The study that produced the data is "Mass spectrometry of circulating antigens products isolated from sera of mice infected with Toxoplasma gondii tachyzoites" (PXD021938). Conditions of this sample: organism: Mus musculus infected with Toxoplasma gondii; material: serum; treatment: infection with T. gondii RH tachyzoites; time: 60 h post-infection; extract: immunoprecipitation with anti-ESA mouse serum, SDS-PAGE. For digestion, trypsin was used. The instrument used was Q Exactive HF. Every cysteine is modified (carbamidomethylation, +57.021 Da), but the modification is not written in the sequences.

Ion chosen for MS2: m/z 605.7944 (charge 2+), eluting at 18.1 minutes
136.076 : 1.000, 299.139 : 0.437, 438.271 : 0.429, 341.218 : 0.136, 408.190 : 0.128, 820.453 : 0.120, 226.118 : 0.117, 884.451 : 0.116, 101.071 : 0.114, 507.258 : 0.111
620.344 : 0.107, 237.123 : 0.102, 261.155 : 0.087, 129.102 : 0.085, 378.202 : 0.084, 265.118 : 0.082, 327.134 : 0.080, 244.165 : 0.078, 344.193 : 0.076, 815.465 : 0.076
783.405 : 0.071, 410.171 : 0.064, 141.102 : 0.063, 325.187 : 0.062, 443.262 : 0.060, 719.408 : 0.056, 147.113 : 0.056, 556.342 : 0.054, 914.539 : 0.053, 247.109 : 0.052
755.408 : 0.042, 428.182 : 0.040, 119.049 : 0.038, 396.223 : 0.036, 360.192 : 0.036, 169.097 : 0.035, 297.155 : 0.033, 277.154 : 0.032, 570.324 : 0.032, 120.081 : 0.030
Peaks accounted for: 147.113 = y1+; 261.155 = y2+; 408.190 = y3+; 507.258 = y4+; 620.344 = y5+; 783.405 = y6+; 884.451 = y7+; 327.134 = b2+; 428.182 = b3+; 129.102 = y1-H2O+; 344.193 = y3-CH4SO+; 443.262 = y4-CH4SO+; 556.342 = y5-CH4SO+; 719.408 = y6-CH4SO+; 820.453 = y7-CH4SO+; 410.171 = b3-H2O+; 299.139 = a2+; 237.123 = internal-YT-CO; 247.109 = internal-VM(ox); 265.118 = internal-YT; 277.154 = internal-YL; 360.192 = internal-LVM(ox); 378.202 = internal-TYL; 136.076 = Y immonium
Possible identities: {"YYTYLVM(ox)NK": "99%"}
Mods: oxidation on M7; Matched intensity: 70%; Bond coverage: 7 of 8; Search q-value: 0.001; Stretches of unproven order: none
Further peaks fit a co-eluting peptide: APQVYTIPPPK [z=2] - 169.097 = b2+; 244.165 = y2+; 297.155 = b3+; 341.218 = y3+; 396.223 = b4+; 438.271 = y4+; 815.465 = y7+